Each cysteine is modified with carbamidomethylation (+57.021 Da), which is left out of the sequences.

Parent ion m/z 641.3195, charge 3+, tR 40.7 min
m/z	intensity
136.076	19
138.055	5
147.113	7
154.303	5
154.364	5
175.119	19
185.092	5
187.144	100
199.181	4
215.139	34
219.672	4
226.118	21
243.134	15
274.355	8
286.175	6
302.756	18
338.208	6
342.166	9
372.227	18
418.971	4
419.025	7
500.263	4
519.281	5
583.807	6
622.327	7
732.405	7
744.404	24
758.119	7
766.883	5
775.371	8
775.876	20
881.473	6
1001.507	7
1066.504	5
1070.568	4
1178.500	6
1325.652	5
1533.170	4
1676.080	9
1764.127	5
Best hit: TLASPQQEEGHPQFPQK [fairly confident]
Modifications: none | Elemental formula: C84H128N24O28 | Theoretical neutral mass: 1920.9330 Da | Backbone bonds with an ion: 7 of 16 | Source protein: GH22266p (Dmel\CG13907, Q9W0L6) | Protein positions: 794-810 | Organism: Drosophila melanogaster
Peak annotations: 147.11 is y1, 185.09 is int SP, 187.14 is a2, 215.14 is b2, 226.12 is int PQ, 286.18 is b3, 372.23 is y3, 744.40 is y6, 775.37 is y13^2, 775.88 is b14^2, 881.47 is y7

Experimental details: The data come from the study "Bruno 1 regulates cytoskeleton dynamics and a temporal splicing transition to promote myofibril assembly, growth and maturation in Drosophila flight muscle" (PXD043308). This one is from Drosophila melanogaster. Sample details: material: flight muscle. Proteolysis was carried out with trypsin. Mass spectrometer: Q Exactive HF. Fragmentation method: HCD.